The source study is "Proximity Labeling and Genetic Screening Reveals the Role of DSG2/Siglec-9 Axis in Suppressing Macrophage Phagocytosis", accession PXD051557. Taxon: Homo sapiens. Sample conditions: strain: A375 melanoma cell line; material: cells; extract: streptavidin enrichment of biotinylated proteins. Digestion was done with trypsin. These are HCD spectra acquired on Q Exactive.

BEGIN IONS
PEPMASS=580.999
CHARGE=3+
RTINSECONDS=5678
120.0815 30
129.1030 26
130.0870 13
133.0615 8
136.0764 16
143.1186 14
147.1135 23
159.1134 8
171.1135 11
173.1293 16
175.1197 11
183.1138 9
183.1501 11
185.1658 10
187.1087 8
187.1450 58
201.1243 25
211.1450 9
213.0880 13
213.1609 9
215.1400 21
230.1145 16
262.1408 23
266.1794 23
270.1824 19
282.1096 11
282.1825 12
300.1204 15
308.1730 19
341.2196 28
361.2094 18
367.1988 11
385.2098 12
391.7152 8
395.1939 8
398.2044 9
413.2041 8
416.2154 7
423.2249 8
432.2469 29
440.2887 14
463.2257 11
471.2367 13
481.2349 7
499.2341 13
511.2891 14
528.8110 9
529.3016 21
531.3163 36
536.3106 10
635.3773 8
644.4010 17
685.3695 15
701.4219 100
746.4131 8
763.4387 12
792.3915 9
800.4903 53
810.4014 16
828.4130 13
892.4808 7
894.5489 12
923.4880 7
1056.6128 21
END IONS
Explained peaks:
y7	701.42
y8	800.49
y5	531.32
y4	432.25
int(GIVA)	341.22
y1-H2O	129.10
b2	201.12
y2	262.14
y1	147.11
b5	529.30
int(IVG)	270.18
y3	361.21
y6	644.40
int(TQ)	230.11
b8-H2O	810.40
a2	173.13
int(PDS)	300.12
b5-H2O	511.29
int(GI-CO)	143.12
int(PD)	213.09
b8	828.41
y1-NH3	130.09
b3-H2O	282.18
int(VAVD)	385.21
int(GI)	171.11
int(PDS-H2O)	282.11
int(IV-CO)	185.17
b2-H2O	183.11
int(IV)	213.16
int(SV-CO)	159.11
int(SV)	187.11
int(PDSI)	413.20
b9-H2O	923.49
int(SVTQ)	416.22
Peptide call: ISVTQPDSIVGIVAVDK (very high, 99%)
Mods: none
Monoisotopic mass: 1739.9669 Da
Explained intensity: 61%
Protein match: CD109 antigen (CD109, Q6YHK3)
Residues: 578-594
Taxon: Homo sapiens